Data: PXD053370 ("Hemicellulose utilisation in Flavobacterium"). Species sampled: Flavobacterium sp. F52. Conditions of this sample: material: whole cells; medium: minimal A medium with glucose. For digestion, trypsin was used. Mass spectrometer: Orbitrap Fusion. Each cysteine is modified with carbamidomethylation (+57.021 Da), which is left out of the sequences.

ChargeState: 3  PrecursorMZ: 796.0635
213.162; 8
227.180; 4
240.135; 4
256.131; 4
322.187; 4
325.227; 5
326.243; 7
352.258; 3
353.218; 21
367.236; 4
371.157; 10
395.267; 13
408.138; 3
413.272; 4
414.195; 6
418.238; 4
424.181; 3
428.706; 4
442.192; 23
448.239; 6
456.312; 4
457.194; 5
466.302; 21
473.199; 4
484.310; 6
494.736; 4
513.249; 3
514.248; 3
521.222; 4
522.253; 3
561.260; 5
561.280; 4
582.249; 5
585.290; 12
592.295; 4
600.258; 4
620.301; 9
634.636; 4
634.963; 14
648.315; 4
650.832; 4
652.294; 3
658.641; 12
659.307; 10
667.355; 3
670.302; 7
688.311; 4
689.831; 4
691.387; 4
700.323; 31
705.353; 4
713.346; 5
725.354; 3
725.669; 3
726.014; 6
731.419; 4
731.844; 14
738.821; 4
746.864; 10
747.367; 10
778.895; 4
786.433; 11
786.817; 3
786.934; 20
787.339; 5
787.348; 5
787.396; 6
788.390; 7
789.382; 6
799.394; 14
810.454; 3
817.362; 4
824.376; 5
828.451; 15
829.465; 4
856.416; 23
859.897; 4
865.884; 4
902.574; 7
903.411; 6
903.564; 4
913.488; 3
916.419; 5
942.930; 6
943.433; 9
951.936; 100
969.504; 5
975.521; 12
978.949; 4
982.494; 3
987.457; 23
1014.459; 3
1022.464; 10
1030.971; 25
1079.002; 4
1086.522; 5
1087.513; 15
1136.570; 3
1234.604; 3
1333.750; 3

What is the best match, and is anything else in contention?
VIISAPSADAPMFVMGVN[+0.9840]HETAK (very strong)

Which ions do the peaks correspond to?
- y18²⁺, 951.936
- y6, 700.323
- y20²⁺, 1030.971
- y8, 856.416
- int(PSADA), 442.192
- y9, 987.457
- b5-H2O, 466.302
- y21²⁺, 1087.513
- y7, 799.394
- b4-H2O, 395.267
- y5, 585.290
- y20-NH3²⁺, 1022.464
- int(PSAD), 371.157
- y18-NH3²⁺, 943.433
- b2, 213.162
- b3, 326.243
- b5, 484.310
- y17²⁺, 903.411
- y18-H2O²⁺, 942.930
- y4, 448.239
- y10, 1086.522
- y15²⁺, 824.376
- y8²⁺, 428.706
- y21-NH3²⁺, 1079.002
- b4, 413.272
- y19-NH3²⁺, 978.949
- y16²⁺, 859.897

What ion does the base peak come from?
Peak at m/z 951.936, assigned y18²⁺: the last 18 residues (PSADAPMFVMGVNHETAK), charge 2+.

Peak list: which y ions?
y4, y5, y6, y7, y8, y9, y10, y15, y16, y17, y18, y20 and y21.

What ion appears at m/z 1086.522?
At m/z 1086.522: y10, corresponding to the last 10 residues (VMGVNHETAK), charge 1+.